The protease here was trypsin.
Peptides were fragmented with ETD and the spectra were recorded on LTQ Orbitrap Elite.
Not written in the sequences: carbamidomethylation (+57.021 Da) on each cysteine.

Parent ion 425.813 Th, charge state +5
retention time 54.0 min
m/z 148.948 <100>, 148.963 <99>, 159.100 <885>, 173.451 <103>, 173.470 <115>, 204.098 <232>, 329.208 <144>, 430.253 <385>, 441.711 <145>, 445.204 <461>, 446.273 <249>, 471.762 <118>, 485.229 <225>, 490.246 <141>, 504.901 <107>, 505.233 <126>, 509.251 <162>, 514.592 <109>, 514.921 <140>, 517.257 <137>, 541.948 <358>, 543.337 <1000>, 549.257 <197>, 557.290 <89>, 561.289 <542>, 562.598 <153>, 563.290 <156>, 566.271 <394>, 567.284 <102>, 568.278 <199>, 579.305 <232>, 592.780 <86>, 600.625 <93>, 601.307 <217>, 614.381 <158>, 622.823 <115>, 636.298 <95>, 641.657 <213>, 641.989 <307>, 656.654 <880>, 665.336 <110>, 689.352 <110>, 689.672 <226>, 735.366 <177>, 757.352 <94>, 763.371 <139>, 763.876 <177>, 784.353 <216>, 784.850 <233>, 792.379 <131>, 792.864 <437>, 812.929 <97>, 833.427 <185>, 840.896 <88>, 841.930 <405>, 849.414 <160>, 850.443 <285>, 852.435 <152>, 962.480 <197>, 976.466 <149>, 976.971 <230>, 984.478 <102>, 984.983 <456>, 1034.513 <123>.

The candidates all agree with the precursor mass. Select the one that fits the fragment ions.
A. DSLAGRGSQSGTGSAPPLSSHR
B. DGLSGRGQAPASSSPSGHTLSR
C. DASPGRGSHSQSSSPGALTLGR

C, peptide DASPGRGSHSQSSSPGALTLGR. Matches among the c and z ions: 7 for A, 5 for B and 25 for C.

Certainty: firm, 99%
Annotation: {"z_1": 159.100, "c_2": 204.098, "z_3": 329.208, "z_4": 430.253, "c_9^2": 441.711, "c_5": 445.204, "y_4": 446.273, "z_10^2": 471.762, "c_10^2": 485.229, "z_15^3": 490.246, "c_16^3": 504.901, "c_16^3 isotope": 505.233, "z_16^3": 509.251, "z_5": 543.337, "c_11^2": 549.257, "z_17^3": 561.289, "c_18^3": 566.271, "z_12^2": 579.305, "c_12^2": 592.780, "c_6": 601.307, "z_6": 614.381, "z_13^2": 622.823, "z_20^3": 641.657, "z_20^3 isotope": 641.989, "c_21^3": 656.654, "z_21^3": 665.336, "z_16^2": 763.371, "z_16^2 isotope": 763.876, "c_21^2": 984.478}